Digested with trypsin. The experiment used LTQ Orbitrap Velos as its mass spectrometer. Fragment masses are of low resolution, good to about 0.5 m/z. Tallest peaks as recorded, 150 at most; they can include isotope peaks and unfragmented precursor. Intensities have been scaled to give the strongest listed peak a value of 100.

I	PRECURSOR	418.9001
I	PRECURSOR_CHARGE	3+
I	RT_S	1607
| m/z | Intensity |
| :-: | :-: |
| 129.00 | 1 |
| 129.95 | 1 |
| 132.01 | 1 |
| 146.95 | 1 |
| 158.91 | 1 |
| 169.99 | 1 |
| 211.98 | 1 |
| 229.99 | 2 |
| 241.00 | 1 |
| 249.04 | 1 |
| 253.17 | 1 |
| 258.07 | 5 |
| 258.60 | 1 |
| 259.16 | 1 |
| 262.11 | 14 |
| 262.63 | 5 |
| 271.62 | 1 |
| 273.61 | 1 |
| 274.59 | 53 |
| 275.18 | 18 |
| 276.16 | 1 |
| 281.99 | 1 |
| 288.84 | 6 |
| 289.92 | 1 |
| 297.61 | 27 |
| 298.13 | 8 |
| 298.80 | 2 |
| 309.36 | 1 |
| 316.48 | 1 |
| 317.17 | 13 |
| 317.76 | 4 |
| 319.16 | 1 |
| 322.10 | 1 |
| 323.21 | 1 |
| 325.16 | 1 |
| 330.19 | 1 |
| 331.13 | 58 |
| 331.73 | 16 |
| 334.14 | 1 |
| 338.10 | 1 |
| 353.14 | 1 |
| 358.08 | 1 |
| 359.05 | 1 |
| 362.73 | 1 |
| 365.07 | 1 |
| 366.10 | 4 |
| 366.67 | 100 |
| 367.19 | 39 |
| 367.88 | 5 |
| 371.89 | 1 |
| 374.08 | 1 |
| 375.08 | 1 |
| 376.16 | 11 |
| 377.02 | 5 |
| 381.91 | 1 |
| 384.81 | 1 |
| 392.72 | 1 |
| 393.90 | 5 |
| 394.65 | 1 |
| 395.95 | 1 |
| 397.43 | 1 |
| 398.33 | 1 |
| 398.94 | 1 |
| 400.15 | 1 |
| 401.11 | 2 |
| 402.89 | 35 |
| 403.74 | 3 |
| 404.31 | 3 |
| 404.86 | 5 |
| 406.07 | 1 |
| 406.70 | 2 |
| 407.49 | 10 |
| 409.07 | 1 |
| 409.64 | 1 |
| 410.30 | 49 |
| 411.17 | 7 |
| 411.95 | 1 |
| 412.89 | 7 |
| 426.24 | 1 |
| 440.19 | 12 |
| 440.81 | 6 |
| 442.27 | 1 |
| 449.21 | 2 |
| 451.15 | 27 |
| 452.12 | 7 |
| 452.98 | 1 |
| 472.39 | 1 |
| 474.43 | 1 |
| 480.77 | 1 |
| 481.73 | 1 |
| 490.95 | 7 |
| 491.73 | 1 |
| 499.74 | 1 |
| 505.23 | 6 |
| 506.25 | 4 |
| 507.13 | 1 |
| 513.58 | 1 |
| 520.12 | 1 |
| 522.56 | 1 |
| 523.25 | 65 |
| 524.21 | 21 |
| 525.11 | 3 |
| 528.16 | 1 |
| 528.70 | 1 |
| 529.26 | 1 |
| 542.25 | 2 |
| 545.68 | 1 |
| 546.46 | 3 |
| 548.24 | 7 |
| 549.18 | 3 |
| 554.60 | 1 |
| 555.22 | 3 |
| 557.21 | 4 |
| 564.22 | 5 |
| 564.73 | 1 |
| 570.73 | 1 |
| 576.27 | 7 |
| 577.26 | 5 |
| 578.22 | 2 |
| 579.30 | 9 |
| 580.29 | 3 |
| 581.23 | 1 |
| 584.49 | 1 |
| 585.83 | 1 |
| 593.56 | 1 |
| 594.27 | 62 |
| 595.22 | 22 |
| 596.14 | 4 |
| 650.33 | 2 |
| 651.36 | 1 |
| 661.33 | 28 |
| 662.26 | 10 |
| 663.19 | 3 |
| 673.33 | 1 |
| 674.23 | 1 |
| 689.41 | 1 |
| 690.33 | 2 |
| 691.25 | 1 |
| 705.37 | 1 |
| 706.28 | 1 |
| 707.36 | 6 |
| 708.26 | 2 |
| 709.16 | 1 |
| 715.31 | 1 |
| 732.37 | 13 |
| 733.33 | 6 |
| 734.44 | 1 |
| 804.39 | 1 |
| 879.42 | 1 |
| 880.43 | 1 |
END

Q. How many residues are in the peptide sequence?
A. It has 10 residues.

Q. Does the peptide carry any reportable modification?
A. Nope.

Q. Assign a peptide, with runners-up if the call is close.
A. DFIFVQKMVK (90%)

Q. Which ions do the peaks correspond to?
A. [(317.17, "y5 2+"), (732.37, "y6"), (366.67, "y6 2+"), (331.73, "y8 3+"), (376.16, "b3"), (523.25, "b4"), (262.11, "b4 2+"), (440.19, "y7 2+ or b7 2+"), (524.21, "b4 iso1"), (733.33, "y6 iso1")]

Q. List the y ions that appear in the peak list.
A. y5, y6 and y8.

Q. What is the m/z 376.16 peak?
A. What appears at m/z 376.16 is b3, namely the first 3 residues (DFI), charge 1+.